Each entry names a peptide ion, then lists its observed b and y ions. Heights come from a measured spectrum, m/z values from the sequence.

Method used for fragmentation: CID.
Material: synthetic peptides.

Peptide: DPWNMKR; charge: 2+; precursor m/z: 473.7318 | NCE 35
(175.1190,4) [y1]
(213.0870,1) [b2]
(274.6523,1) [y4^2]
(303.2139,1) [y2]
(367.6920,6) [y5^2]
(386.6760,2) [b6^2]
(399.1663,1) [b3]
(416.2184,100) [y6^2]
(434.2544,2) [y3]
(513.2092,1) [b4]
(548.2973,3) [y4]
(644.2497,1) [b5]
(734.3766,1) [y5]
(772.3447,1) [b6]
(831.4294,1) [y6]

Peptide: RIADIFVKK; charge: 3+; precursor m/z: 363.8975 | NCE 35
(147.1128,4) [y1]
(171.1184,1) [b3^2]
(187.6417,1) [y3^2]
(261.1759,30) [y4^2]
(270.1924,1) [b2]
(275.2078,6) [y2]
(285.1739,1) [b5^2]
(317.7180,100) [y5^2]
(341.2296,2) [b3]
(358.7081,1) [b6^2]
(374.2762,27) [y3]
(375.2314,8) [y6^2]
(408.2423,1) [b7^2]
(410.7500,1) [y7^2]
(456.2565,93) [b4]
(467.2920,1) [y8^2]
(472.2898,1) [b8^2]
(521.3446,35) [y4]
(569.3406,35) [b5]
(634.4286,1) [y5]
(716.4090,3) [b6]
(749.4556,1) [y6]
(815.4774,2) [b7]
(820.4927,1) [y7]

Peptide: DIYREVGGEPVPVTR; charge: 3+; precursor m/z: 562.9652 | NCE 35
(175.1190,6) [y1]
(188.1212,1) [y3^2]
(229.1183,23) [b2]
(236.6475,12) [y4^2]
(274.6450,2) [b4^2]
(276.1666,3) [y2]
(286.1818,3) [y5^2]
(334.7081,100) [y6^2]
(339.1663,2) [b5^2]
(375.2350,7) [y3]
(388.7005,5) [b6^2]
(392.1816,2) [b3]
(399.2294,6) [y7^2]
(417.2112,4) [b7^2]
(427.7402,3) [y8^2]
(445.7220,5) [b8^2]
(456.2509,12) [y9^2]
(472.2878,86) [y4]
(505.7851,45) [y10^2]
(548.2827,32) [b4]
(570.3064,5) [y11^2]
(571.3562,11) [y5]
(608.3038,53) [b11^2]
(648.3569,12) [y12^2]
(668.4090,98) [y6]
(677.3253,5) [b5]
(706.3644,5) [b13^2]
(729.8886,37) [y13^2]
(776.3937,18) [b6]
(786.4307,2) [y14^2]
(797.4516,3) [y7]
(833.4152,8) [b7]
(854.4730,2) [y8]
(890.4366,5) [b8]
(911.4945,4) [y9]
(1010.5629,1) [y10]
(1019.4792,48) [b9]
(1116.5320,1) [b10]
(1139.6055,1) [y11]
(1215.6005,4) [b11]
(1295.7067,1) [y12]
(1312.6532,1) [b12]

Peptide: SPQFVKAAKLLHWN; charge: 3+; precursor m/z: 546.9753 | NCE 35
(185.0921,6) [b2]
(285.1452,9) [y4^2]
(313.1506,4) [b3]
(319.1401,23) [y2]
(341.6872,3) [y5^2]
(344.1949,1) [b6^2]
(379.7134,3) [b7^2]
(405.7347,3) [y6^2]
(415.2320,5) [b8^2]
(441.2532,9) [y7^2]
(456.1990,16) [y3]
(460.2191,9) [b4]
(476.7718,33) [y8^2]
(535.8215,36) [b10^2]
(540.8193,4) [y9^2]
(559.2875,12) [b5]
(569.2831,19) [y4]
(590.3535,20) [y10^2]
(592.3635,10) [b11^2]
(660.8929,100) [b12^2]
(663.8877,83) [y11^2]
(682.3671,24) [y5]
(687.3824,5) [b6]
(727.9170,69) [y12^2]
(753.9326,27) [b13^2]
(758.4196,6) [b7]
(776.4434,6) [y13^2]
(810.4621,7) [y6]
(829.4567,10) [b8]
(881.4992,4) [y7]
(952.5363,4) [y8]
(957.5516,2) [b9]
(1070.6357,1) [b10]
(1080.6312,1) [y9]
(1179.6997,1) [y10]
(1183.7197,1) [b11]